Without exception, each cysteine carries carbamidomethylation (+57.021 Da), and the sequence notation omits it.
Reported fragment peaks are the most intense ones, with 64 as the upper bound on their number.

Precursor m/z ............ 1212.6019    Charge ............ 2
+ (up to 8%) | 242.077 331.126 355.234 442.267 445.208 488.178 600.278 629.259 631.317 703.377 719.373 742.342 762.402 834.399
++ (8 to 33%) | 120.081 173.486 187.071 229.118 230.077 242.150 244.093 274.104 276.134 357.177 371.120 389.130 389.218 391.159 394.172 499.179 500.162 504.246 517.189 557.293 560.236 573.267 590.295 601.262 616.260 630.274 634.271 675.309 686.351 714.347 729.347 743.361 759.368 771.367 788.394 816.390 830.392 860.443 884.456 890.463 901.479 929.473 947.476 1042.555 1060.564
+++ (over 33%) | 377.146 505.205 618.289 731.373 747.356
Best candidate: NDFQLIGIQDGYLSLLQDSGEV - 99%
Calculated mass: 2423.1856 Da
Explained intensity: 73%
Cleavages seen: 12 of 21
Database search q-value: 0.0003
Neutral mass: 2423.189 Da
Labelled peaks: 120.081 = immonium F; 187.071 = int GE; 229.118 = y2-H2O; 230.077 = b2; 242.150 = int QL; 244.093 = int QD; 274.104 = int SGE; 276.134 = int FQ; 331.126 = int QDS; 355.234 = int QLI; 357.177 = int IQD; 377.146 = b3; 389.130 = int DSGE; 389.218 = int FQL; 391.159 = int DFQ; 442.267 = int SLLQ; 488.178 = b4-NH3; 504.246 = int DFQL; 505.205 = b4; 590.295 = a5; 600.278 = b5-H2O; 601.262 = b5-NH3; 616.260 = y6-H2O; 618.289 = b5; 634.271 = y6; 703.377 = a6; 714.347 = b6-NH3; 729.347 = y7-H2O; 731.373 = b6; 747.356 = y7; 771.367 = b7-NH3; 788.394 = b7; 860.443 = y8; 884.456 = b8-NH3; 901.479 = b8; 947.476 = y9; 1060.564 = y10

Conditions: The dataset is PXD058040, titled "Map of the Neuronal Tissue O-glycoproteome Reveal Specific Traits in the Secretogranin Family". The sample was taken from Homo sapiens. Serum-free conditioned medium was reduced, alkylated and trypsin-digested. GAG-glycopeptides were enriched by SAX, desalted, and depolymerised with chondroitinase ABC and/or heparinase II/III. Samples were run by nanoLC C18 on an Orbitrap Fusion in positive mode with stepped-energy HCD (20–40%). The sample: strain: SH-SY5Y; material: conditioned culture medium (secretome); genotype: wild type; medium: serum-free RPMI. Digestion was done with trypsin. The spectra come from Orbitrap Fusion, and fragmentation was by HCD.